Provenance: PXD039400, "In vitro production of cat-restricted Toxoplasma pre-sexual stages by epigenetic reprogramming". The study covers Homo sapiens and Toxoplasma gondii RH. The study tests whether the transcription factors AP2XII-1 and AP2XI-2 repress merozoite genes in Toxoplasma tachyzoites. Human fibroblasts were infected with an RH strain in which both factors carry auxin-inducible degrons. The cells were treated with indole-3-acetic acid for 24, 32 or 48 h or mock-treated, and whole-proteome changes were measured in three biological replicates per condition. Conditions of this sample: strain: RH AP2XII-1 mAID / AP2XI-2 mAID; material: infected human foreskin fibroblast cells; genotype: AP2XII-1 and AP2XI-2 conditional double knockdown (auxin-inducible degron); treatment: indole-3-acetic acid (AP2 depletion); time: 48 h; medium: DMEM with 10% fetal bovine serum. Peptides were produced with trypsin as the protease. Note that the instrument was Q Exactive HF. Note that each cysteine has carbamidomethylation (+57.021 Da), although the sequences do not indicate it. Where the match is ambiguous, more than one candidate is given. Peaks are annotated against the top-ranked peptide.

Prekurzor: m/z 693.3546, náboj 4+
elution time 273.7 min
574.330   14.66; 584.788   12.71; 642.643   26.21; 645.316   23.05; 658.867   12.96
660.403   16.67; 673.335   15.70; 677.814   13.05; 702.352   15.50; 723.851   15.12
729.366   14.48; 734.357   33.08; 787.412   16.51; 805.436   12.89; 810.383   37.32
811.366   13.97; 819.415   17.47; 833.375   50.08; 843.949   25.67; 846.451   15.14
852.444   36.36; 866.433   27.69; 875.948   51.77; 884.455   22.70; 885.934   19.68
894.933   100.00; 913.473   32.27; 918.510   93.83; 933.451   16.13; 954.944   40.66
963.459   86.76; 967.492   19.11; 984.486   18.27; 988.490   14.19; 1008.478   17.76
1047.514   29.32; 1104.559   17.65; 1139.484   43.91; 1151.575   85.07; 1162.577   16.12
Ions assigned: y(6) (660.403); y(10) (1151.575); y(12)^2 (673.335); y(13)^2 (723.851); y(16)^2 (866.433); y(17)^2 (894.933); y(18)^2 (963.459); y(18)^3 (642.643); y(20)^3 (729.366); y(9)-17 (1047.514); y(17)-18^2 (885.934); y(18)-17^2 (954.944)
Possible sequences:
  ETAAVIFLHGLGDTGHSW(diox)ADALSTIR, probability 35%